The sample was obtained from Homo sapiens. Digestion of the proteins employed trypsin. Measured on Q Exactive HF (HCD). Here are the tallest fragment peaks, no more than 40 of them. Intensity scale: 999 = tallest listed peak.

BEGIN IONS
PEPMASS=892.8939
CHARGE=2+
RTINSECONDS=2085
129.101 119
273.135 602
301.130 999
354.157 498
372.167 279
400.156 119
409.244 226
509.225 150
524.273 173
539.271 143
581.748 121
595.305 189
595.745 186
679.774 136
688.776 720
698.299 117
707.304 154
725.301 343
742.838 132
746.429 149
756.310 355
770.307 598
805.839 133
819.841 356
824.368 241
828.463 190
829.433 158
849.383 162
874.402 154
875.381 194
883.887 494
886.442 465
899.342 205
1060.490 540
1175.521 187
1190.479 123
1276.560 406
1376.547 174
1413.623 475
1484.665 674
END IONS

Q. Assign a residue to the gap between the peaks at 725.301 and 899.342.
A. Subtraction gives 174.041, which matches the residue mass of cysteine (C) with propionamide (174.046).

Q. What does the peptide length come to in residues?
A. The peptide has 15 residues.

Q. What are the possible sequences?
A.
#1 HYAHTDC(pam)PGHADYVK, probability 90%

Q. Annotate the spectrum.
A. 301.130 -> b2, 688.776 -> b12(2+), 1484.665 -> y13, 273.135 -> a2, 770.307 -> b13(2+), 1060.490 -> y9, 354.157 -> b3-18, 883.887 -> precursor-18(2+), 1413.623 -> y12, 886.442 -> y8, 1276.560 -> y11, 819.841 -> b14(2+), 725.301 -> b6, 372.167 -> b3, 824.368 -> y14(2+), 409.244 -> y3, 899.342 -> b7, 595.305 -> y5, 1175.521 -> y10, 595.745 -> b10(2+), 1376.547 -> b12, 524.273 -> y4, 509.225 -> b4, 679.774 -> b12-18(2+), 742.838 -> y13(2+), 1190.479 -> b10, 129.101 -> y1-18